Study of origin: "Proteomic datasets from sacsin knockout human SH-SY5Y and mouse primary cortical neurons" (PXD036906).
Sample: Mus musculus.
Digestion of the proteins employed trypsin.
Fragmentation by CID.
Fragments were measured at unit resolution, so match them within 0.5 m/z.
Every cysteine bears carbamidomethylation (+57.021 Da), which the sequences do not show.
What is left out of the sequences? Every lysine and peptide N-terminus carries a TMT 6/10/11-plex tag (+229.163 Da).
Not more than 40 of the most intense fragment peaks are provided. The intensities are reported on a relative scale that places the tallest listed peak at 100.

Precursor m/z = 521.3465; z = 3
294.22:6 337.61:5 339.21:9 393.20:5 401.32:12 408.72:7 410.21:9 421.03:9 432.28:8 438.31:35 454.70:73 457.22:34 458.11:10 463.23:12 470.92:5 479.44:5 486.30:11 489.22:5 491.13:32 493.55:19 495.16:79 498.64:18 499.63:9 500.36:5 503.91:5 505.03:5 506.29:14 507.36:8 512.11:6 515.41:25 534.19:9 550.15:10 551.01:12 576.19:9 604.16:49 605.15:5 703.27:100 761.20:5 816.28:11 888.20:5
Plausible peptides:
- KLTNALSK [fairly high]
PTMs: only the fixed ones; Explained intensity: 10%; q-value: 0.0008; Source protein: Dystrobrevin alpha (Dtna, Q9D2N4); Position in protein: 298-305; Species: Mus musculus; Order not fixed by the main ion series: L2-T3, N4-A5, S7-K8
Fragment ions: b_1++ at 294.22, b_3++ at 401.32, y_2+ at 463.23, y_7-H2O++ at 479.44, p-H2O+++ at 515.41, y_3+ at 576.19